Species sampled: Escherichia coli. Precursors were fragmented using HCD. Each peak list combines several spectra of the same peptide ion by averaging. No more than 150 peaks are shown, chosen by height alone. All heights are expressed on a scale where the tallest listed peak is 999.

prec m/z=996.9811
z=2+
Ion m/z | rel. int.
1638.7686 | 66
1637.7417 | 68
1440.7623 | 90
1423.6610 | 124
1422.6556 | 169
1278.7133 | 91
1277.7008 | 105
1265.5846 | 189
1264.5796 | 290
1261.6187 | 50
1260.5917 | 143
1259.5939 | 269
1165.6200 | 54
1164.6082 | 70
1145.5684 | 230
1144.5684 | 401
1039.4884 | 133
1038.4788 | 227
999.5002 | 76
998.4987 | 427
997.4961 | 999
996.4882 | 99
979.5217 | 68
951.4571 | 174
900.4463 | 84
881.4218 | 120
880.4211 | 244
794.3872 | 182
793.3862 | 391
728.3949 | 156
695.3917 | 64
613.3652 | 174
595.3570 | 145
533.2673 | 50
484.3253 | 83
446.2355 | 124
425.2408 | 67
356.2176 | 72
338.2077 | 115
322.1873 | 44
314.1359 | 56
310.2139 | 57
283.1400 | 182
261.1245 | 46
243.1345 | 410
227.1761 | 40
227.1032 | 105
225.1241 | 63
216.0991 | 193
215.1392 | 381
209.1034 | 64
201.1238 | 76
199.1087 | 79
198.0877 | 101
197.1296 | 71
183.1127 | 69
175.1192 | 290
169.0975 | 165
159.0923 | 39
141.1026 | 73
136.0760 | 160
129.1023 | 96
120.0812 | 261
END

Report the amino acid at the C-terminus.
That is arginine (R).

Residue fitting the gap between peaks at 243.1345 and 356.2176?
That is a gap of 113.0831, so it matches leucine or isoleucine (L/I) (residue mass 113.0841).

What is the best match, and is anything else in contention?
ELLSQYDFPGDDT[Formyl]PIVR
Probability correct: 99%

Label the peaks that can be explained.
  175.1192 y1
  484.3253 y4
  613.3652 y5
  728.3949 y6
  900.4463 y8
  1144.5684 y10
  1259.5939 y11
  1422.6556 y12
  1637.7417 y14
  243.1345 b2
  356.2176 b3
  595.3570 y5-H2O
  225.1241 b2-H2O
  338.2077 b3-H2O
  425.2408 b4-H2O
  215.1392 a2
  183.1127 internal-LS-H2O
  198.0877 internal-SQ-H2O
  199.1087 internal-T[Formyl]P-CO
  201.1238 internal-LS
  216.0991 internal-SQ
  227.1032 internal-T[Formyl]P
  227.1761 internal-LL
  310.2139 internal-PIV
  120.0812 Imm-F
  136.0760 Imm-Y
  1145.5684 y10 isotope
  1260.5917 y11 isotope
  1423.6610 y12 isotope
  1638.7686 y14 isotope

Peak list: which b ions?
b2 and b3.

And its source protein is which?
Elongation factor Tu 2 (tufB, P0CE48), residues 156 to 172 (not unique: other genes encoding it, 1).